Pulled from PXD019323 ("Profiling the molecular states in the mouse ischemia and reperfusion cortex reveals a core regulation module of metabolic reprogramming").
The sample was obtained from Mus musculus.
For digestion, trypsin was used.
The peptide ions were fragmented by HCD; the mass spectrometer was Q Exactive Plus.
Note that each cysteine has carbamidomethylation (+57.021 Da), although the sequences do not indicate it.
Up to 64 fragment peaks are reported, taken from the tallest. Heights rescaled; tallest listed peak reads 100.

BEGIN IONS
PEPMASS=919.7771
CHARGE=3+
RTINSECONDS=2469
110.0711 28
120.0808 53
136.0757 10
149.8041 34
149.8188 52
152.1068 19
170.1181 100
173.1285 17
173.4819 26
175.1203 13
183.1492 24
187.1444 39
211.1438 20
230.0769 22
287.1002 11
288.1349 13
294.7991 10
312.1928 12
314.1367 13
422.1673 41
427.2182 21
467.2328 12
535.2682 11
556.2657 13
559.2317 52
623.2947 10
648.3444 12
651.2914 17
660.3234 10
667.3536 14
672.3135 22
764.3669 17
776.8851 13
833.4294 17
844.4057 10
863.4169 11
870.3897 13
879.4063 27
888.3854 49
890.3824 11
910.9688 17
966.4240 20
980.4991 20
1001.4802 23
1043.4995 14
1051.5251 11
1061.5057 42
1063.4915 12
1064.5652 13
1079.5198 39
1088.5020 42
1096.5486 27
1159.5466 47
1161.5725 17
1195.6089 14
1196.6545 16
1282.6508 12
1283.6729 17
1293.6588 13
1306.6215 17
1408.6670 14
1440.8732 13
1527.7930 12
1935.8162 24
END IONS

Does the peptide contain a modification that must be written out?
Yes, this peptide has hydroxyisobutyrylation on K11.

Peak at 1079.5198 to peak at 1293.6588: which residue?
The match is lysine (K) with hydroxyisobutyrylation: gap 214.1390, residue mass 214.1317.

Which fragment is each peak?
- y(3) +CDK, 422.1673
- y(4) +H, 559.2317
- y(5) +L, 672.3135
- y(7) +SE, 888.3854
- y(8) +L, 1001.4802
- y(9) +S, 1088.5020
- y(10) +A, 1159.5466
- y(11) +F, 1306.6215
- b(2) +ND, 230.0769
- b(3) +G, 287.1002
- b(6) +LNH, 651.2914
- b(7) +L, 764.3669
- b(8) +D, 879.4063
- b(9) +S, 966.4240
- b(10) +L, 1079.5198
- b(11) +K[+86.0368], 1293.6588
- b(19)^2, 1043.4995
- y(7)-18, 870.3897
- b(10)-18, 1061.5057
- a(6), 623.2947
- a(10), 1051.5251
- immonium H, 110.0711
- immonium F, 120.0808

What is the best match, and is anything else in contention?
  NDGLNHLDSLK[+86.0368]GTFASLSELHCDK (90%)

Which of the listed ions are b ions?
b2, b3, b6, b7, b8, b9, b10, b11 and b19.